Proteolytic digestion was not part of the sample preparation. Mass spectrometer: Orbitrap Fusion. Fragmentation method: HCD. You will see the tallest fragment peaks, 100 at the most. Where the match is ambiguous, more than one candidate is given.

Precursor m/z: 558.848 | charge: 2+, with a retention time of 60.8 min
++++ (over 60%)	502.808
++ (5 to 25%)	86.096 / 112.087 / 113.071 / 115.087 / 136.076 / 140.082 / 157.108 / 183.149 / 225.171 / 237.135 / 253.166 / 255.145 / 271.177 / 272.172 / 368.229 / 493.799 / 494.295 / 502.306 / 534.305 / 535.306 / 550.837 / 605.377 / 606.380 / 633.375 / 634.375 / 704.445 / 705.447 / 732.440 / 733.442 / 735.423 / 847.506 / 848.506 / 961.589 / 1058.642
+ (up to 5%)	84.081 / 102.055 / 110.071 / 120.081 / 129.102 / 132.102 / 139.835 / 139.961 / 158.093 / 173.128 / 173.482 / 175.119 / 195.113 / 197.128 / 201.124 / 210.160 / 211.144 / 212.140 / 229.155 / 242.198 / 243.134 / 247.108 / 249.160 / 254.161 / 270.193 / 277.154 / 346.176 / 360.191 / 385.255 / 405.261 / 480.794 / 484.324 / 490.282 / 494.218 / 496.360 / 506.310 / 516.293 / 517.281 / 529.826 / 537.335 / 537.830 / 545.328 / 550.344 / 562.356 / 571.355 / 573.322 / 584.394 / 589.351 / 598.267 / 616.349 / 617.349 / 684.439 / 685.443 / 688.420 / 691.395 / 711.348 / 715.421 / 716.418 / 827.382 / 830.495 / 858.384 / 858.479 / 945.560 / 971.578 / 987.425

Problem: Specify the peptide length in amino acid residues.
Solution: A total of 9 residues.

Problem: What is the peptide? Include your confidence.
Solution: RLYTVVPRL (0.99)

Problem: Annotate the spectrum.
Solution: 86.096: imm L/I, 112.087: imm R-NH3, 368.229: y3-NH3, 704.445: a6, 732.440: b6, 633.375: b5, 605.377: a5, 136.076: imm Y, 847.506: y7, 271.177: y2-NH3, 253.166: b2-NH3, 534.305: b4, 385.255: y3, 616.349: b5-NH3, 517.281: b4-NH3, 132.102: y1, 480.794: y8^2, 684.439: y6, 516.293: b4-H2O, 270.193: b2, 715.421: b6-NH3, 484.324: y4, 242.198: a2, 506.310: a4, 405.261: a3

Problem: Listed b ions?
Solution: b2, b4, b5 and b6.